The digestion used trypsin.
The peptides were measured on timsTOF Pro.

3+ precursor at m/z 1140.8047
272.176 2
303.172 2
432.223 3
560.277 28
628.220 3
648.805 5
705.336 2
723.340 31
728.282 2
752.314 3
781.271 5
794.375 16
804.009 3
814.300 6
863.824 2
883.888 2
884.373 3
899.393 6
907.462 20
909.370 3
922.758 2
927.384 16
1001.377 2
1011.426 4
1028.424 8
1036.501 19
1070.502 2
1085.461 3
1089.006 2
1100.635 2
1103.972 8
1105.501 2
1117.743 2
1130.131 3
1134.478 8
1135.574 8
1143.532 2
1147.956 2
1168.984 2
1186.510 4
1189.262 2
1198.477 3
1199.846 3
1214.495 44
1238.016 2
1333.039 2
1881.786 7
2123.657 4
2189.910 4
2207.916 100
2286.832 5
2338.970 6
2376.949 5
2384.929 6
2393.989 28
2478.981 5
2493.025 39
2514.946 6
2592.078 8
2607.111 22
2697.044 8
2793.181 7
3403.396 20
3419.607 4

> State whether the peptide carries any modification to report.
Modified: yes (carbamidomethylation on C20).

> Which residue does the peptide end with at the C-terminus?
R, arginine.

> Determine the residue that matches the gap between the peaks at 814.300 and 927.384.
The gap equals 113.084 and corresponds to leucine or isoleucine (L/I), which has a residue mass of 113.084.

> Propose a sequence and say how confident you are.
FDYSDWLTGEPNDNGGNENC[+57.0215]VELAYGAEQR, 90%

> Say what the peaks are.
ion	m/z
y2	303.172
y3	432.223
y5	560.277
y6	723.340
y7	794.375
y8	907.462
y9	1036.501
y10	1135.574
y16++	883.888
y20++	1103.972
y24	2607.111
y25	2793.181
b5	628.220
b6	814.300
b7	927.384
b8	1028.424
b9	1085.461
b10	1214.495
b21	2384.929
y20-NH3	2189.910
b7-H2O	909.370
a7	899.393